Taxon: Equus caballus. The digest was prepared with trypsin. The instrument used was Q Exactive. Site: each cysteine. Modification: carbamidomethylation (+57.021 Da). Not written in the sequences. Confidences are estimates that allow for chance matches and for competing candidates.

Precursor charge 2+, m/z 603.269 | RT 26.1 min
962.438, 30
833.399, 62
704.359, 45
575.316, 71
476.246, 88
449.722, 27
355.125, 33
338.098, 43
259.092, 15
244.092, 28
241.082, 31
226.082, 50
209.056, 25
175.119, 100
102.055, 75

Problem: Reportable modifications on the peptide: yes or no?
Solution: Modifications to report: none.

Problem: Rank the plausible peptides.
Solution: ENEEEVSVDR
Probability correct: 0.99

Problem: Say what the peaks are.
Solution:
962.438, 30 y8
833.399, 62 y7
704.359, 45 y6
575.316, 71 y5
476.246, 88 y4
449.722, 27 none
355.125, 33 b3-H2O
338.098, 43 none
259.092, 15 int. EE
244.092, 28 b2
241.082, 31 int. EE-H2O
226.082, 50 b2-H2O
209.056, 25 none
175.119, 100 y1
102.055, 75 a1

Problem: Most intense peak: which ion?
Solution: The ion y1 gives the peak at m/z 175.119; it corresponds to the last residue (R), charge 1+.

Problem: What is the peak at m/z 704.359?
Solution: The peak at m/z 704.359 is assigned to y6, which represents the last 6 residues (EVSVDR), charge 1+.